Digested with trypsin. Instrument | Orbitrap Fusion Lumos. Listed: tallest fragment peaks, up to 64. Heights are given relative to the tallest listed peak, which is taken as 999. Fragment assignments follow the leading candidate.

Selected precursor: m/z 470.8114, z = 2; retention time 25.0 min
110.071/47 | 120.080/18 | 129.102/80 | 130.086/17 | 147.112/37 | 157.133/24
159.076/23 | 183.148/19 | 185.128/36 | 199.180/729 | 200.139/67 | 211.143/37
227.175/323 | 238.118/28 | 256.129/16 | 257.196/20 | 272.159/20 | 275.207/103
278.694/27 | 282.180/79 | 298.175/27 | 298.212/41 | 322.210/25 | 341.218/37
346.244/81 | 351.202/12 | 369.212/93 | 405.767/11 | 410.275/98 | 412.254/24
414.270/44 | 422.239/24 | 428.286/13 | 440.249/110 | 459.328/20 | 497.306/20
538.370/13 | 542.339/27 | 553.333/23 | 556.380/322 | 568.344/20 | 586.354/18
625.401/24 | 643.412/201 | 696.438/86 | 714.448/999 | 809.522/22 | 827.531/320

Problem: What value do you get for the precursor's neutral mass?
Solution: A neutral mass of 939.608 Da follows from (m/z − 1.00728) × 2.

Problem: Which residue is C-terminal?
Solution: That is lysine (K).

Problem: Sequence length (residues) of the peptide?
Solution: Length: 9 residues.

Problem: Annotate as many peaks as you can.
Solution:
y1-H2O 129.102
y1-NH3 130.086
y1 147.112
internal LA-CO 157.133
internal AS 159.076
internal PL-CO 183.148
internal LA 185.128
a2 199.180
internal AK 200.139
internal PL 211.143
b2 227.175
internal ASP-H2O 238.118
internal ASP 256.129
y2-H2O 257.196
internal LAS 272.159
y2 275.207
y5^2 278.694
internal PLA 282.180
internal SPL 298.175
b3 298.212
y6^2 322.210
y3 346.244
internal LASP 369.212
internal PLAK 410.275
y8^2 414.270
y4 459.328
y5 556.380
y6-H2O 625.401
y6 643.412
y7-H2O 696.438
y7 714.448
y8-H2O 809.522
y8 827.531

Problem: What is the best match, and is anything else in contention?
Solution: ILASPLAKK
Confidence: 0.99

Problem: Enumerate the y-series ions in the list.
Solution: y1, y2, y3, y4, y5, y6, y7 and y8.